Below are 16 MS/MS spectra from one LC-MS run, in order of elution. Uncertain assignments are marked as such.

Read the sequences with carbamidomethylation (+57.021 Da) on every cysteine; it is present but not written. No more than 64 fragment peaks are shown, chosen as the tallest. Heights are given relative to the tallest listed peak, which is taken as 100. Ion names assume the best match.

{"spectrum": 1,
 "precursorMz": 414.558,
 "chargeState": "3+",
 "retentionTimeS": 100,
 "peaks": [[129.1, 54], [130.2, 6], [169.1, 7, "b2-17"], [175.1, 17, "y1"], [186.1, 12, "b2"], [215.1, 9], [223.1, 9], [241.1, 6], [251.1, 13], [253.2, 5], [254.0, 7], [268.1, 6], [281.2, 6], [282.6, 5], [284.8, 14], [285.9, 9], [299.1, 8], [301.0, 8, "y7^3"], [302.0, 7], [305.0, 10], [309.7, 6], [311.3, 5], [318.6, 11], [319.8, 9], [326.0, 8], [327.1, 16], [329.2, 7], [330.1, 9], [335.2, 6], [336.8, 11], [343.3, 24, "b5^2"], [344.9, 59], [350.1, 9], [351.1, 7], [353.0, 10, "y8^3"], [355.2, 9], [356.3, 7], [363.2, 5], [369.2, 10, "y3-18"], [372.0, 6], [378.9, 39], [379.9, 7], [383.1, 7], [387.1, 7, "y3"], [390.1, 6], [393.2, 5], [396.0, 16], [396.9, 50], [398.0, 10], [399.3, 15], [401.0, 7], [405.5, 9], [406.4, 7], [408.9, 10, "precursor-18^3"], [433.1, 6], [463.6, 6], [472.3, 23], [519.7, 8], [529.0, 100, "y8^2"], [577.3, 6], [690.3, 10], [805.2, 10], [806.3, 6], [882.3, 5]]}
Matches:
  GQRWR[+0.9840]LGDPR [outside chance]
  GQRWRLGDPR at M+1 [outside chance]
  GQR[+0.9840]WRLGDPR [outside chance]
  QRAREGAHTSK at M+1 [outside chance]

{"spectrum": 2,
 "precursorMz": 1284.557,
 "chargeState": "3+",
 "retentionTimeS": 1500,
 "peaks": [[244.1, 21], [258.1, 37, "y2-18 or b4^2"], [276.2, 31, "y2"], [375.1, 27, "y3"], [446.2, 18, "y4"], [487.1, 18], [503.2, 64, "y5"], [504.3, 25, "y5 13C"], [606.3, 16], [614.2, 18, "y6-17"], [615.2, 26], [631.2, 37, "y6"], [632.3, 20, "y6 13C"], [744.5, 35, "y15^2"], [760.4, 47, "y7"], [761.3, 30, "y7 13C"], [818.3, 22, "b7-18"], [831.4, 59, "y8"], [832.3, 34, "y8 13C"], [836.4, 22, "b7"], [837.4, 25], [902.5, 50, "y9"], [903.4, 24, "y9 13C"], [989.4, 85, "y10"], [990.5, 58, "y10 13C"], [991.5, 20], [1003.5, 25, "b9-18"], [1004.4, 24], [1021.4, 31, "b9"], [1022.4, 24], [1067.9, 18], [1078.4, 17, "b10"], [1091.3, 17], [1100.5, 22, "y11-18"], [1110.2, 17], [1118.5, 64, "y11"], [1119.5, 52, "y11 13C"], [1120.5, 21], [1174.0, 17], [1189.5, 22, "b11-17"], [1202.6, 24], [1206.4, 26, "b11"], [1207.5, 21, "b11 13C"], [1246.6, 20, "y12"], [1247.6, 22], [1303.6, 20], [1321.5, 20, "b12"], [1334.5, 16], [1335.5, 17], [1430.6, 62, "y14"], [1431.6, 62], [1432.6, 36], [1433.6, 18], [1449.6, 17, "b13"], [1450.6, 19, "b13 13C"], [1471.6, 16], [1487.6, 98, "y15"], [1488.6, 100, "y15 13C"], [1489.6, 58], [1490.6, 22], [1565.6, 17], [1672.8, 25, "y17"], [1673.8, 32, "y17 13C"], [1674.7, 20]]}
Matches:
  ETPWHGQGQGQDQDQDQDQGQGPSQESAAEQGAVEK at M+1 [probable]

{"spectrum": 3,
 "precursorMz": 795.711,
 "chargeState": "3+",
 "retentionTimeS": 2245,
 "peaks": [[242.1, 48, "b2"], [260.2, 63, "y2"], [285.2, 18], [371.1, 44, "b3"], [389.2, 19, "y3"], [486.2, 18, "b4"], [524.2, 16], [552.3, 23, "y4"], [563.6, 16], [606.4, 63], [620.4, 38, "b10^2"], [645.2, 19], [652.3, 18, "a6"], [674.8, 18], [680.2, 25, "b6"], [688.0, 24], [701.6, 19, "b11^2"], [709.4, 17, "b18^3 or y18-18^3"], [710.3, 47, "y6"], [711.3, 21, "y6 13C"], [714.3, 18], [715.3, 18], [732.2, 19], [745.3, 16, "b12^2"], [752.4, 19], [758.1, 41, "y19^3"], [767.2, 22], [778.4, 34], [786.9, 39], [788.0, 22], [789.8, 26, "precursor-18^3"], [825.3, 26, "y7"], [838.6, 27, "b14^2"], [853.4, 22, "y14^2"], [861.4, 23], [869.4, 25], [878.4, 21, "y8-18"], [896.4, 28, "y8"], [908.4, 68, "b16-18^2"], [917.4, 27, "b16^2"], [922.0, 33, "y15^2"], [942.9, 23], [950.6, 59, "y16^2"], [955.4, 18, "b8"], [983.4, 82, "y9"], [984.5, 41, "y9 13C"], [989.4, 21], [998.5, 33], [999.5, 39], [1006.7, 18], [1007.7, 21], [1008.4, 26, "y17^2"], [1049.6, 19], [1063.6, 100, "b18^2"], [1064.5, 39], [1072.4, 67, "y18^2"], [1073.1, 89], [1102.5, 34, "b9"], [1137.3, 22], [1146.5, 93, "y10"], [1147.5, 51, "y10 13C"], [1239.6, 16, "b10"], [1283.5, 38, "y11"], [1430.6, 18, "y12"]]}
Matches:
  LKEN[+0.9840]GHFQFHYSADGTYELK [probable]

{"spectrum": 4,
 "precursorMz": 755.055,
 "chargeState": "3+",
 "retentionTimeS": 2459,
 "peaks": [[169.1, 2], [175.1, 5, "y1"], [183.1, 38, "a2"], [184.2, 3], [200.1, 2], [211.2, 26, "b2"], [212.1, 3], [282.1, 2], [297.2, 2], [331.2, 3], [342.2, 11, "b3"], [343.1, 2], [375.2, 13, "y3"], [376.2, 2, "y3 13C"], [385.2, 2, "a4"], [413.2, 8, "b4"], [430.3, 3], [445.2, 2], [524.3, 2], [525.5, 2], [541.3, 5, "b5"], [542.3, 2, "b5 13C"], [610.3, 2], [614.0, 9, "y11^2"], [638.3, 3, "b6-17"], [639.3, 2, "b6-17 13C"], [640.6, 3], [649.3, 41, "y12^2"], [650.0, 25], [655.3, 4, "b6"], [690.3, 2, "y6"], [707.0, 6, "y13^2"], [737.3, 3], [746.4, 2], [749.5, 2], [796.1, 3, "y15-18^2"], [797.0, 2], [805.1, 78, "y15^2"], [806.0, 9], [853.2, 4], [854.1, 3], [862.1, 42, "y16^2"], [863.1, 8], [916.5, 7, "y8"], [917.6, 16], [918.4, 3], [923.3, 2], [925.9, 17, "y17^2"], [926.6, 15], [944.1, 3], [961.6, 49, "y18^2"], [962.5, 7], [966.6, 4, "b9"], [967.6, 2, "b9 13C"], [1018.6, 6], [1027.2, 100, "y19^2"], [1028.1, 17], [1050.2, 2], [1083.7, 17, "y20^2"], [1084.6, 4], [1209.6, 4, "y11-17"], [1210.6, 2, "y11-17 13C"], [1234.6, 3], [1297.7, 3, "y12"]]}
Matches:
  PIMAQNPVDAPGRPEVTDVTR [secure]

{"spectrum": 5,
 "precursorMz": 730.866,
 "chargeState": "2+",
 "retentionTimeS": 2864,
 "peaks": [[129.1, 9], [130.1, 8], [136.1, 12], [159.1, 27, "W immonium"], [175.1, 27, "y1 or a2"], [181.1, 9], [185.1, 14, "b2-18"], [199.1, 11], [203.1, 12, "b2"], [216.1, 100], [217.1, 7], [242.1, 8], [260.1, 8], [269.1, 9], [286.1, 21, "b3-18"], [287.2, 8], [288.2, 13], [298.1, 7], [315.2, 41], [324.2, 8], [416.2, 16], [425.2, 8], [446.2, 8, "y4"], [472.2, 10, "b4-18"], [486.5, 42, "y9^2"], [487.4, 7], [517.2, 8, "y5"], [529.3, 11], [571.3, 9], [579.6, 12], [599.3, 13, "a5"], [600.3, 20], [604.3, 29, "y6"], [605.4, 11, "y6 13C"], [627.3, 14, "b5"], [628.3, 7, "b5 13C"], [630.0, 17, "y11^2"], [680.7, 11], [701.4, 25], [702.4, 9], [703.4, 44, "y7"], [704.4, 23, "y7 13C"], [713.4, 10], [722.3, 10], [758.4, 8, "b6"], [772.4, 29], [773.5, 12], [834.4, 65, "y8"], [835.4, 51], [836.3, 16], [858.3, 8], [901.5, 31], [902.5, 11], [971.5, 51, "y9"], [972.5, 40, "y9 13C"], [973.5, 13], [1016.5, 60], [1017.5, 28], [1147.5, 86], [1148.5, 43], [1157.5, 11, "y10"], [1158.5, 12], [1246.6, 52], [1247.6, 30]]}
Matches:
  TTTWHMVSATVAR [secure]

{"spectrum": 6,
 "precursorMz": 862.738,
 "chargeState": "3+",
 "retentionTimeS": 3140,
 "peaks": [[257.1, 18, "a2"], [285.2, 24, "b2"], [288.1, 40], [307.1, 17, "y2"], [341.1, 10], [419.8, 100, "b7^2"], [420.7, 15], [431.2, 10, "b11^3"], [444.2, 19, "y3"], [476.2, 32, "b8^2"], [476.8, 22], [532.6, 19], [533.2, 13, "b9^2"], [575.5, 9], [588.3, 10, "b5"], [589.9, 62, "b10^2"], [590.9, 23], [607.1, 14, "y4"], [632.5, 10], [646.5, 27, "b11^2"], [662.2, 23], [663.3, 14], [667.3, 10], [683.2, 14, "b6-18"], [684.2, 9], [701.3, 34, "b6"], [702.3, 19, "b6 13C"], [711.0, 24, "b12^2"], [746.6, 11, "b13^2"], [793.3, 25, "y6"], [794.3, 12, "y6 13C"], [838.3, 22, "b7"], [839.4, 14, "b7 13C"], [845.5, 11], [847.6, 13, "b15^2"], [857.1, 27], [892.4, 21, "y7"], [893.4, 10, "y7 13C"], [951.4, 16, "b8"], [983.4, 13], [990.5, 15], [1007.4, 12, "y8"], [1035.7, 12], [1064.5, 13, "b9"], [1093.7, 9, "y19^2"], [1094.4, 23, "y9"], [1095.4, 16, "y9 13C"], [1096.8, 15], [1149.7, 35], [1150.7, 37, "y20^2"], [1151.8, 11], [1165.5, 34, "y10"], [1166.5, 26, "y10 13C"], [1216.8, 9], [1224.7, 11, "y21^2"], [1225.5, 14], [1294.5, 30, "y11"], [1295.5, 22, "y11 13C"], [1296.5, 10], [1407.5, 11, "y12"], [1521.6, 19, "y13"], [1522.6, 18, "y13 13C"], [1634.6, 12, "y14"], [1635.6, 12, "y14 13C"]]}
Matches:
  HFDTSLHILNLEASDVGEYHCK at M+1 [probable]

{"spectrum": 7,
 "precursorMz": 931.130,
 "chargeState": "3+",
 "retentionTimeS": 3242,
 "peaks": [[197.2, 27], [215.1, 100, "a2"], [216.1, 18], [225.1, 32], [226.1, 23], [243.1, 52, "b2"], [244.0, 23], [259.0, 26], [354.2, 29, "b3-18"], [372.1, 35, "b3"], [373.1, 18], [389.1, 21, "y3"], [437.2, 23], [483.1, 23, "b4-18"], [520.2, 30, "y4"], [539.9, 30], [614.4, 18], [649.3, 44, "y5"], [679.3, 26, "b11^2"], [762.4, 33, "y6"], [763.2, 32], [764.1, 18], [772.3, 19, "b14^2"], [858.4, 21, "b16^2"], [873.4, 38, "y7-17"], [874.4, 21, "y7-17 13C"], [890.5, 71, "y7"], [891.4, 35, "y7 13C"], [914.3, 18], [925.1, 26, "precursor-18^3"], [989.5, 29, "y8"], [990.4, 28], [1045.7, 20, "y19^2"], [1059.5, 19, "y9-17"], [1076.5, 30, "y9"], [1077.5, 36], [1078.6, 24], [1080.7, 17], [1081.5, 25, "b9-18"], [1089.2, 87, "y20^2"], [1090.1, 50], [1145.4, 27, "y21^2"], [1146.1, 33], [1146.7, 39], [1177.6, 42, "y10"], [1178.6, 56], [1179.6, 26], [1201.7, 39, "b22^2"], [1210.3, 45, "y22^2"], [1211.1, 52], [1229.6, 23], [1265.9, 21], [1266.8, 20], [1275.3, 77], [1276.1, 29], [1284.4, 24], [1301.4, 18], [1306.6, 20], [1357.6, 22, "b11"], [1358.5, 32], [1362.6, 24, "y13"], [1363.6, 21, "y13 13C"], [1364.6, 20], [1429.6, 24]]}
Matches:
  ELEEISERLEEAGGATSVQIEMNKK at M+1 [uncertain]
  ELEEISERLEEAGGATSVQ[+0.9840]IEMNKK [outside chance]

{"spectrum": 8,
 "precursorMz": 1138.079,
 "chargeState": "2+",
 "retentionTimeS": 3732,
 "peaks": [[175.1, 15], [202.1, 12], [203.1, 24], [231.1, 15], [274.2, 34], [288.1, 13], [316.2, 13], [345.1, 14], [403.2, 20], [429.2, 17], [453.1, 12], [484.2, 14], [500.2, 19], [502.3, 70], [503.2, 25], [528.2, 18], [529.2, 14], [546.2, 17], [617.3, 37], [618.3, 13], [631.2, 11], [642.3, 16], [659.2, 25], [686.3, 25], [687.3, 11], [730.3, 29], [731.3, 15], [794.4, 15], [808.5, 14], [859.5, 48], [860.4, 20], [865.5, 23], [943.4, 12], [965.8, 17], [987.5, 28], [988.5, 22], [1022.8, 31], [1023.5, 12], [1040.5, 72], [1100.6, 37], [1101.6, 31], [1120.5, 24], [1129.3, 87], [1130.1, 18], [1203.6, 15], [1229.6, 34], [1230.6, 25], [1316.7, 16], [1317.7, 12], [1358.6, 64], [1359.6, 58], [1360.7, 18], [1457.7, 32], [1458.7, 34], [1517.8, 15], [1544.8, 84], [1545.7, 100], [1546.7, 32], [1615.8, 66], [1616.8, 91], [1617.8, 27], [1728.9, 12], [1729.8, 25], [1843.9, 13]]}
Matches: unassigned

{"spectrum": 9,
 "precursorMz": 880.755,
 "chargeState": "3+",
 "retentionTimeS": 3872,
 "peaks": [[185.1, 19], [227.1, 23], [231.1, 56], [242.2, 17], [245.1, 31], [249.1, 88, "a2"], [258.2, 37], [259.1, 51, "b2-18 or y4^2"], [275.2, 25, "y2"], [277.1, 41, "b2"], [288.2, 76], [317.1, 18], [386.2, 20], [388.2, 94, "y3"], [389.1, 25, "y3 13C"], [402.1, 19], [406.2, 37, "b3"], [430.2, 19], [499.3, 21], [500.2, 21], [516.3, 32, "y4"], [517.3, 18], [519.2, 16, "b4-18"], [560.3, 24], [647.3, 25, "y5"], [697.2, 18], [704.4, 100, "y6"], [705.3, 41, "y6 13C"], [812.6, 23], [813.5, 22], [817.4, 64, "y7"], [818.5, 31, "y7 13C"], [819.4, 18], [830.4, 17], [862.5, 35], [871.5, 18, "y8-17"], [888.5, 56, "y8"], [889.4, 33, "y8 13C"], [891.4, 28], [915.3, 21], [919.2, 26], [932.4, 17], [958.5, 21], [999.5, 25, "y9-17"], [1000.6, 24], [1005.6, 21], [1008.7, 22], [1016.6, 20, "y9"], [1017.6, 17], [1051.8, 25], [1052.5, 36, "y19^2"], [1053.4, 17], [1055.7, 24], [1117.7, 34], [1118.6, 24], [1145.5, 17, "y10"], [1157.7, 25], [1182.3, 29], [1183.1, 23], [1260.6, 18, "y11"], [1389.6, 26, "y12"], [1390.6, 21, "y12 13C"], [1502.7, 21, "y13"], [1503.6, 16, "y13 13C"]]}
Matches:
  EFEMSGLQ[+0.9840]SKIEDEQALGMQLQK [favoured]
  EFEMSGLQSKIEDEQALGMQLQK at M+1 [outside chance]

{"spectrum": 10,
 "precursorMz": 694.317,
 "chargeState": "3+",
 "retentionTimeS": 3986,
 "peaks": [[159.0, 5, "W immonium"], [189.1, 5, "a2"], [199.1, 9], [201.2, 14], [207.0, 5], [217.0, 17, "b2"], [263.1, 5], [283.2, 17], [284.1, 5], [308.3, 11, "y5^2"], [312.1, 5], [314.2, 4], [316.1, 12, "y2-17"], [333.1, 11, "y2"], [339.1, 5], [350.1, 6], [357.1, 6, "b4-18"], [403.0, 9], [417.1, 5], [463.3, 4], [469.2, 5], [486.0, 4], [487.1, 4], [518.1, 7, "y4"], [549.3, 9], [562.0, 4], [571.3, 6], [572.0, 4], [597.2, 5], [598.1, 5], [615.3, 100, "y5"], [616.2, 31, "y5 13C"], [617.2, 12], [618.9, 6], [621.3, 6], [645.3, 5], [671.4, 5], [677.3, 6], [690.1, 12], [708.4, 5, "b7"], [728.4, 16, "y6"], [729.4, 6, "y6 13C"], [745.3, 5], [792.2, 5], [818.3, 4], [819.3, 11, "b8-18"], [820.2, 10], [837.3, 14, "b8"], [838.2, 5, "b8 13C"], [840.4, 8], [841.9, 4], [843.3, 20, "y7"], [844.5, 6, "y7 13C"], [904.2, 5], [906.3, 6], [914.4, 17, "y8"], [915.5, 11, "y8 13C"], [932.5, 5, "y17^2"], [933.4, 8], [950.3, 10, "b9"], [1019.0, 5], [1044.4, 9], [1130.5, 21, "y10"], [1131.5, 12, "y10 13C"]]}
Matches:
  ESASFDAEISEADIPGQWK at M+1 [outside chance]

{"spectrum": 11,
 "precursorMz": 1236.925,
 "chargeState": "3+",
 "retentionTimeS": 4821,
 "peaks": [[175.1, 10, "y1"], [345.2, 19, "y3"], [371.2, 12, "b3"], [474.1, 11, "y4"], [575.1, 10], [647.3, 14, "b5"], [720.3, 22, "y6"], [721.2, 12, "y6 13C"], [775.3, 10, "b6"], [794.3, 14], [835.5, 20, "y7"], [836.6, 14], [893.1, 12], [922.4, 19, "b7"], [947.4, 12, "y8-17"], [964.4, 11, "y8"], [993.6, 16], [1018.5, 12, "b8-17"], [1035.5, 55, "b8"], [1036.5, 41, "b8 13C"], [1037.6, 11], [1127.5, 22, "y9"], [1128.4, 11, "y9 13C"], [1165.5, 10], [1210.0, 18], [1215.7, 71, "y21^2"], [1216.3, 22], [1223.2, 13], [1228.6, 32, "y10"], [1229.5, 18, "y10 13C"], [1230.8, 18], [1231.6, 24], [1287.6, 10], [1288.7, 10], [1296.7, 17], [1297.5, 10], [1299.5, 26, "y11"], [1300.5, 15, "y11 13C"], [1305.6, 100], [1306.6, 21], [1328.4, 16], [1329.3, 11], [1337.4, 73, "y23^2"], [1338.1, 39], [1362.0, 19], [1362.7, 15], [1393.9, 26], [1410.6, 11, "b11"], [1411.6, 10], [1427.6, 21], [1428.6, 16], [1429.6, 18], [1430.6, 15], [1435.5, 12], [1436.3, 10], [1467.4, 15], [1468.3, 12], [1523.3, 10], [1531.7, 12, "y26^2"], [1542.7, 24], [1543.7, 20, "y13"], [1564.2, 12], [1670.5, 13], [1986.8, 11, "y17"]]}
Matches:
  KIEFEQFLPM[+15.9949]MQAISNNKDQ[+0.9840]ATYEDFVEGLR [outside chance]
  KIEFEQFLPM[+15.9949]MQAISN[+0.9840]NKDQATYEDFVEGLR [outside chance]
  KIEFEQFLP[+15.9949]MMQAISN[+0.9840]NKDQATYEDFVEGLR [outside chance]
  KIEFEQFLPMM[+15.9949]QAISN[+0.9840]NKDQATYEDFVEGLR [outside chance]

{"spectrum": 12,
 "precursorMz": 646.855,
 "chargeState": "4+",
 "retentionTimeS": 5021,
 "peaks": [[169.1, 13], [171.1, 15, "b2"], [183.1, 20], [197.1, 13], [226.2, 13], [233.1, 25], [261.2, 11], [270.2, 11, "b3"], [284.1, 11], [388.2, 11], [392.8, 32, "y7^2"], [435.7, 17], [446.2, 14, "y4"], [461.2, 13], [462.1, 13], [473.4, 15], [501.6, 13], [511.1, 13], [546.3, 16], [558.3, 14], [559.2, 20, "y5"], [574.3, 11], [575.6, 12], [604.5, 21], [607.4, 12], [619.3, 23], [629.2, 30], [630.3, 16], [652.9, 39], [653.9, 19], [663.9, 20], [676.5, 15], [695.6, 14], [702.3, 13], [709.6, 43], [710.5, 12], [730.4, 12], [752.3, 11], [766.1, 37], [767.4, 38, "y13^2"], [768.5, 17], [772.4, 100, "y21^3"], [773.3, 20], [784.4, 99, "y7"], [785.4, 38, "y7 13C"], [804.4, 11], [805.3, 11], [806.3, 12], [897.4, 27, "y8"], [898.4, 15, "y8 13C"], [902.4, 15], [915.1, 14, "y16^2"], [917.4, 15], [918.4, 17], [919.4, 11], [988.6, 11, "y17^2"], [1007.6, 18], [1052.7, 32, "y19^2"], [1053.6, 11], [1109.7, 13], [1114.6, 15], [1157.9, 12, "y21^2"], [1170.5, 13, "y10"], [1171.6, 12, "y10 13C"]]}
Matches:
  LGVPLGAFHASLLHCLLPQLSSPR at M+1 [uncertain]

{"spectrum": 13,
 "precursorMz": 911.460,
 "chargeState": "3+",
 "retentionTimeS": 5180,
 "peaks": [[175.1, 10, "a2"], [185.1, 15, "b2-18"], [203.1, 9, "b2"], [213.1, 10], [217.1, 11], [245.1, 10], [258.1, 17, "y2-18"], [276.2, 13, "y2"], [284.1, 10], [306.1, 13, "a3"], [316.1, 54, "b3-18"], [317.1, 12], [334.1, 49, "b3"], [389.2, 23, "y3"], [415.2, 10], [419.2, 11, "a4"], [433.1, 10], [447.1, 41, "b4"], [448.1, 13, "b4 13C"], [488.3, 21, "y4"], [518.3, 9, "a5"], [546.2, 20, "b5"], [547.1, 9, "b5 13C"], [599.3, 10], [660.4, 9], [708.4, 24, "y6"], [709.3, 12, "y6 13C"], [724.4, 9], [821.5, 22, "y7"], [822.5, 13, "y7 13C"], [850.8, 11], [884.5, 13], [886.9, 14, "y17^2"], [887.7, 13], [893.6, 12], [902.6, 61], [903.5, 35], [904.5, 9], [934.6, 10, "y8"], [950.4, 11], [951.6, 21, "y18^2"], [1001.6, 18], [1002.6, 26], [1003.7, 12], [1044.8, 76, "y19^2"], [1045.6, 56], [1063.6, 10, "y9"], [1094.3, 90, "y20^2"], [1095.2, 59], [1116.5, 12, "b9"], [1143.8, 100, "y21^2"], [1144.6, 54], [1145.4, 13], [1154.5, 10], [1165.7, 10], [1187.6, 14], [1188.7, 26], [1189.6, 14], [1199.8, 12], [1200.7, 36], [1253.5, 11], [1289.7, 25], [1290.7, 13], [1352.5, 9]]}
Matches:
  DSMIVVWERPASD[-18.0106]GGSEILGYVLEK [outside chance]
  DSMIVVWERPASDGGS[-18.0106]EILGYVLEK [outside chance]
  DSMIVVWERPASDGGSE[-18.0106]ILGYVLEK [outside chance]
  DSMIVVWERPAS[-18.0106]DGGSEILGYVLEK [outside chance]

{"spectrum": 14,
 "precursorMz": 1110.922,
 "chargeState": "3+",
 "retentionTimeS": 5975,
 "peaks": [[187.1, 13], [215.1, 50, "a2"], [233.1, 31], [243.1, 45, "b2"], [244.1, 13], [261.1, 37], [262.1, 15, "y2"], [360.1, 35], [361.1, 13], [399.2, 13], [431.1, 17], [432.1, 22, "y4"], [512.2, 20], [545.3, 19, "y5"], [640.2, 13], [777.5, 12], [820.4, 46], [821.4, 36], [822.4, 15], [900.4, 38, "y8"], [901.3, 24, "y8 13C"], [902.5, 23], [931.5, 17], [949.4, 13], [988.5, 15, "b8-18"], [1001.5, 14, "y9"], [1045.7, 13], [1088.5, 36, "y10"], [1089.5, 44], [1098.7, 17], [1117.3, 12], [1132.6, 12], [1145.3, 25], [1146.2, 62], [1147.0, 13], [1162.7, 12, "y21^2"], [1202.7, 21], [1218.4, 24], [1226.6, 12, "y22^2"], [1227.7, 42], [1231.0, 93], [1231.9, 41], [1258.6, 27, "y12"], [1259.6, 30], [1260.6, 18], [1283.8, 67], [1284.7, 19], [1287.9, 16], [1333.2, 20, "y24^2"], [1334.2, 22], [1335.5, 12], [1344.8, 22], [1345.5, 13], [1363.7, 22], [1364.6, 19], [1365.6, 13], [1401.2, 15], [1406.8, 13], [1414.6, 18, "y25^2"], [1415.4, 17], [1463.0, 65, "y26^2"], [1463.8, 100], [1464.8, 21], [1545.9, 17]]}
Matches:
  EIYPYVIQELRPTLNELGISTPEELGLDK at M+1 [favoured]
  EIYPYVIQELRPTLN[+0.9840]ELGISTPEELGLDK [outside chance]

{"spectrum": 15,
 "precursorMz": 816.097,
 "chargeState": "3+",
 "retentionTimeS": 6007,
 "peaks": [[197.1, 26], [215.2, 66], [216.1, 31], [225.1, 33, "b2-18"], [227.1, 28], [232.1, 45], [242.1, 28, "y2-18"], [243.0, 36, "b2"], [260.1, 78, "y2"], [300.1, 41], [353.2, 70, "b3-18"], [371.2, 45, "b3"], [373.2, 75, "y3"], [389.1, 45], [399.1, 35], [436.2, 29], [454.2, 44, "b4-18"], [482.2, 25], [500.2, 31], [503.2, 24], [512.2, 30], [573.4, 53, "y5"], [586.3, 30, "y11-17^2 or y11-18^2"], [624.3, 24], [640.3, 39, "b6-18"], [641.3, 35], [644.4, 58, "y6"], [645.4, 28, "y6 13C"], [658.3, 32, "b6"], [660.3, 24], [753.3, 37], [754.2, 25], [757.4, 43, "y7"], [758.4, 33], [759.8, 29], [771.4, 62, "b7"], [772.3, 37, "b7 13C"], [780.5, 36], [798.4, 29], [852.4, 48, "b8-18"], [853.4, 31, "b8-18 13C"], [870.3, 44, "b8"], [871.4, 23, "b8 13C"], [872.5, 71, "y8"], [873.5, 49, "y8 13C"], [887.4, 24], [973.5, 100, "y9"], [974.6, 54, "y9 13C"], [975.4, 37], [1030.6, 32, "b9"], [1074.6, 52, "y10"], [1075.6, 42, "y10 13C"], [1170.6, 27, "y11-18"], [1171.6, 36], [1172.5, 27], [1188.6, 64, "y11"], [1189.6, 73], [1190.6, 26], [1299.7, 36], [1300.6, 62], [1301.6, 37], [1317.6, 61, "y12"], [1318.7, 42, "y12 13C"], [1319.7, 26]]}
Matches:
  ELQTN[+0.9840]ALVCVENTTDLASILIK [probable]

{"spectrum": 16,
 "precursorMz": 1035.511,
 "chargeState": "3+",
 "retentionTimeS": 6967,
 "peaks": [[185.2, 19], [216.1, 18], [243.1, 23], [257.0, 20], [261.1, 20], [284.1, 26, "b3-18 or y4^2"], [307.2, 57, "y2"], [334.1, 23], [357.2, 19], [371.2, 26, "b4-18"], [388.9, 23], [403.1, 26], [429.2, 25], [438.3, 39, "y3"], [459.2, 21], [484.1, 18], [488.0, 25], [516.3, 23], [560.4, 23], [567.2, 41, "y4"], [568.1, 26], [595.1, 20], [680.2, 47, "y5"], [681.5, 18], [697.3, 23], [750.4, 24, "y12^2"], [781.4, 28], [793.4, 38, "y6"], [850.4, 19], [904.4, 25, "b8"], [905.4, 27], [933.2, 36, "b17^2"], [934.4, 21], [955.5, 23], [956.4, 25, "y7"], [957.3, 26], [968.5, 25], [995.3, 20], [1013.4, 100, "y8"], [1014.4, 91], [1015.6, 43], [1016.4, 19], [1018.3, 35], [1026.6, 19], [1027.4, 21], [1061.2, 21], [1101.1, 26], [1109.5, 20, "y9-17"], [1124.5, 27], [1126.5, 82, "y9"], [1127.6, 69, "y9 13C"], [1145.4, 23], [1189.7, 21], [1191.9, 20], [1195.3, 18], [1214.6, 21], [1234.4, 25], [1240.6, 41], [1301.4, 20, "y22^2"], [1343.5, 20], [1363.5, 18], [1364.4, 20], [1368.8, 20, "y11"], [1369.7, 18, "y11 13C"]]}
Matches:
  TTVSLEWSKPVFDGGMEIIGYIIEMCK at M+1 [secure]

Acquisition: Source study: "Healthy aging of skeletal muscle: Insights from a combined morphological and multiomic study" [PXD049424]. Organism(s): Homo sapiens. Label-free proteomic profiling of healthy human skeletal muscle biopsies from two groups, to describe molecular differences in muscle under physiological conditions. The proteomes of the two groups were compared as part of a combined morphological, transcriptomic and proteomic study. Sample details: material: skeletal muscle biopsy; clinical group: healthy (no neuromuscular disorder); extract: whole tissue protein lysate, tryptic digest. The protease here was trypsin. Which instrument and fragmentation? Orbitrap Fusion Lumos and HCD. Expect fragment mass errors of up to 0.5 m/z.